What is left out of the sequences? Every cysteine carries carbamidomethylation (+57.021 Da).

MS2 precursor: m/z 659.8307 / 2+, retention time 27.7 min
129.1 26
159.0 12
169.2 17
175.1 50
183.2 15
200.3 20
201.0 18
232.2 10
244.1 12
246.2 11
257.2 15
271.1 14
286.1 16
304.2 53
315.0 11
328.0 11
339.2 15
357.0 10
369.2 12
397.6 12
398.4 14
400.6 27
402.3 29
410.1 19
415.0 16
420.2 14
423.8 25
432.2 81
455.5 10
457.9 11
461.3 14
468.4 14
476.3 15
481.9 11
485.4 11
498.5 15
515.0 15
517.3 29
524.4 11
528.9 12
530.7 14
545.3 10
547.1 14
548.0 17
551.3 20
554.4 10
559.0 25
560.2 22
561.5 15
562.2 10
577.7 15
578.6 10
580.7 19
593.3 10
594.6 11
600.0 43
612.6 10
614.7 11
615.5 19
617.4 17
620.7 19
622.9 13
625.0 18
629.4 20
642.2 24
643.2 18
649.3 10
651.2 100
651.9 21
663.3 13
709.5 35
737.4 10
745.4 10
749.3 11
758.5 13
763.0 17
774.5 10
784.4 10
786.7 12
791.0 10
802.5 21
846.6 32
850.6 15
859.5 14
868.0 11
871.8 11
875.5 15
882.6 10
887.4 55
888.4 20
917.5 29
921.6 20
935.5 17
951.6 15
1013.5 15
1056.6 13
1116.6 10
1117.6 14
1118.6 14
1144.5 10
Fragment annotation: 175.1 is y1 | 432.2 is y4 | 802.5 is y7 | 917.5 is y8 | 246.2 is b2 | 402.3 is b3 | 517.3 is b4 | 887.4 is b7 | 1144.5 is b10 | 784.4 is y7-H2O | 1056.6 is y9-NH3 | 1013.5 is b9-H2O | 651.2 is precursor-H2O++ | 888.4 is b7 M+1
What it could be:
- MNRDQIEGSLR (confidence 0.99)
Precursor error: +0.7 ppm
Explained intensity: 26%
Species: Methylorubrum extorquens
Measured neutral mass: 1317.647 Da
Order not fixed by the main ion series: M1-N2, Q5-E7, G8-L10

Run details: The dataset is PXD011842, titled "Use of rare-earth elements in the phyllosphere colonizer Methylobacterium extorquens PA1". Sample species: Methylorubrum extorquens PA1. Conditions of this sample: strain: PA1; material: bacterial cells; setting: in planta (Arabidopsis thaliana phyllosphere). Peptides were generated by digestion with trypsin. Instrument: Orbitrap Fusion, HCD. Expect fragment mass errors of up to 0.5 m/z.